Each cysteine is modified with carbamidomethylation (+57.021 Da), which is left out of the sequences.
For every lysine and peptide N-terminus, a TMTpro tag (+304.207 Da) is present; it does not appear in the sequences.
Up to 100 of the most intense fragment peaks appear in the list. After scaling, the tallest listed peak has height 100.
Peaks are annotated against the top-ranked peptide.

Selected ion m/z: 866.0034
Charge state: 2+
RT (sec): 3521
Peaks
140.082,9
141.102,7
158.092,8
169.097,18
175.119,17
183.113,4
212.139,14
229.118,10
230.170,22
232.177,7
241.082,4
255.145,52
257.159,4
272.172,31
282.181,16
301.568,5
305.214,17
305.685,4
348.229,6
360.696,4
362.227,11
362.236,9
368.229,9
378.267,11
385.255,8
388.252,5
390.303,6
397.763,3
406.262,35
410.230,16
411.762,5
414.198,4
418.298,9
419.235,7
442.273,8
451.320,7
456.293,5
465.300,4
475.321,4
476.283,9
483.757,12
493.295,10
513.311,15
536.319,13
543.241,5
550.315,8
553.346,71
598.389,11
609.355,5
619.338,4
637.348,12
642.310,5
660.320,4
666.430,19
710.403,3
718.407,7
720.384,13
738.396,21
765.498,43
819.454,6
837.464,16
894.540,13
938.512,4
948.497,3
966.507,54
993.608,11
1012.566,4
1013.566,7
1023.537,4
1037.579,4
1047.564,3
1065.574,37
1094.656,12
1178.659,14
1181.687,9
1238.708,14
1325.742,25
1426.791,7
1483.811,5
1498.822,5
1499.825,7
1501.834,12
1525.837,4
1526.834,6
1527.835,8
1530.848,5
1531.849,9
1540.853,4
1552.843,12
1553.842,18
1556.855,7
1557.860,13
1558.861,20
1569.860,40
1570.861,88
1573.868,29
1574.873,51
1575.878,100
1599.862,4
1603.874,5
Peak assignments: 141.102: internal PA-28; 158.092: y_1-17; 169.097: internal PA; 175.119: y_1; 229.118: internal VE; 255.145: y_2-17; 272.172: y_2; 282.181: internal IPA; 305.214: cleaved tag; 368.229: y_3-17; 378.267: a_1; 385.255: y_3; 406.262: b_1; 456.293: y_4; 465.300: a_2; 493.295: b_2; 536.319: y_5-17; 550.315: b_3; 553.346: y_5; 609.355: a_4; 619.338: b_4-18; 637.348: b_4; 666.430: y_6; 710.403: a_5; 720.384: b_5-18; 738.396: b_5; 765.498: y_7; 819.454: b_6-18; 837.464: b_6; 894.540: y_8; 938.512: a_7; 948.497: b_7-18; 966.507: b_7; 993.608: y_9; 1037.579: a_8; 1047.564: b_8-18; 1065.574: b_8; 1094.656: y_10; 1178.659: b_9; 1181.687: y_11; 1238.708: y_12; 1325.742: y_13
Possible peptides: {"TSGSTVEVIPALPR": "99%"}
PTMs: only the fixed ones
Elemental formula: C70[13C]7H132N18[15N]2O24
Calculated mass: 1729.9899 Da
Intensity explained: 49%
Bonds covered: 13 of 13
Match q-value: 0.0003

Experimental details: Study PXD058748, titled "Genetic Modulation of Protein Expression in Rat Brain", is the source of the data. Source organism: Rattus norvegicus. Sample conditions: material: whole brain. Peptides were generated by digestion with trypsin. Tandem mass spectra were obtained on Orbitrap Fusion by means of HCD fragmentation.